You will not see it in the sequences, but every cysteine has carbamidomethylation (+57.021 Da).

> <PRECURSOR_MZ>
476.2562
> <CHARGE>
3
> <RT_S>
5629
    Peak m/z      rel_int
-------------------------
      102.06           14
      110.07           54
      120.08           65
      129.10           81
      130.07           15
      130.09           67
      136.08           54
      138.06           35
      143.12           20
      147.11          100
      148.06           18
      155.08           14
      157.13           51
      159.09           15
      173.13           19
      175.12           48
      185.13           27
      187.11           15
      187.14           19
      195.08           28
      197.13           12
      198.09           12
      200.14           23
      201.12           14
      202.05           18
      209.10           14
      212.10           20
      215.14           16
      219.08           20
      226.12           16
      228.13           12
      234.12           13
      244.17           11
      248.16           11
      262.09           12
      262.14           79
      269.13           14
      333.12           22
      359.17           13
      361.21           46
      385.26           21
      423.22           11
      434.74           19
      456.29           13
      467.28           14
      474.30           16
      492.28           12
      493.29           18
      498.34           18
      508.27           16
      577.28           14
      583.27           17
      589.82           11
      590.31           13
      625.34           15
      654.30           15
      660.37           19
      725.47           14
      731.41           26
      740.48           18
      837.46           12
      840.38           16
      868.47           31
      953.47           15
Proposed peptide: IAM[Oxidation]NIHAWIVDK
ID confidence: 99%
Other possibilities: none
Modifications: oxidation on M3
Chemical formula: C65H103N17O17S
Theoretical neutral mass: 1425.7439 Da
Mass error: +2.0 ppm
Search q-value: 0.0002
From protein: Disease resistance R13L4/SHOC-2-like LRR domain-containing protein (CELE_F56A8.3, Q95ZS5)
Location: 349-360
Taxon: Caenorhabditis elegans
Stretches of unproven order: I1-A2, M3-I5
Identified fragments: 110.07 (immonium H) | 129.10 (y1-H2O) | 130.09 (y1-NH3) | 147.11 (y1) | 157.13 (a2) | 159.09 (immonium W) | 185.13 (b2) | 262.14 (y2) | 333.12 (internal-AM[Oxidation]N) | 361.21 (y3) | 434.74 (y7++) | 508.27 (internal-IHAW) | 660.37 (y5) | 731.41 (y6) | 868.47 (y7) | 953.47 (b8)

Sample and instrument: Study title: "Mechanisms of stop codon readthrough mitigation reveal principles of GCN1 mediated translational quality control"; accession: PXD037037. Organisms in this study: Caenorhabditis elegans and Homo sapiens. The digesting enzyme was trypsin. The instrument was Q Exactive HF, and the fragmentation method was HCD.